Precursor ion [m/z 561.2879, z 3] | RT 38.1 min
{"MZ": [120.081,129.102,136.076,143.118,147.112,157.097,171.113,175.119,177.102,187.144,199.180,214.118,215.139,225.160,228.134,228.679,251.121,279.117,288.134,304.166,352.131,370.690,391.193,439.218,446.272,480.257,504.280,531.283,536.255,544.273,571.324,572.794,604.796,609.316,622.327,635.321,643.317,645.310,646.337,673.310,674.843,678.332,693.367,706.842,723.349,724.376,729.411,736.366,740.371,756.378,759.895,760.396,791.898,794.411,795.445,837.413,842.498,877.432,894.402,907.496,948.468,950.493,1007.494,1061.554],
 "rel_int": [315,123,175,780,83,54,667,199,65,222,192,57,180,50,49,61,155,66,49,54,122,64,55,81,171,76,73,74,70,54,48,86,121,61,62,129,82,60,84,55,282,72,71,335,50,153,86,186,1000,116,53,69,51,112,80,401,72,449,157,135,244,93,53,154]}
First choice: VAVGFM[Oxidation]LAHPYGFTR
Confidence: 0.99
Modified residues: oxidation on M6; Monoisotopic mass: 1680.8446 Da; Mass error: -1.6 ppm; Precursor neutral mass: 1680.842 Da
Identified fragments:
F immonium	120.081
int(VG-CO)	129.102
Y immonium	136.076
a2	143.118
int(VG)	157.097
b2	171.113
y1	175.119
int(AVG)	228.134
int(VGF)	304.166
int(GFM[Oxidation])	352.131
y6++	370.690
y7++	439.218
y4	480.257
y9++	531.283
y10++	604.796
y5	643.317
y11-CH4SO++	646.337
y12-CH4SO++	674.843
y11++	678.332
y12++	706.842
y6-NH3	723.349
y13-CH4SO++	724.376
y6	740.371
y13++	756.378
y14-CH4SO++	759.895
y14-CH4SO++ 13C	760.396
y14++	791.898
y7	877.432
y8	948.468
y9	1061.554

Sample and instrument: Enzyme: trypsin. Tandem mass spectra were obtained on Q Exactive HF by means of HCD fragmentation.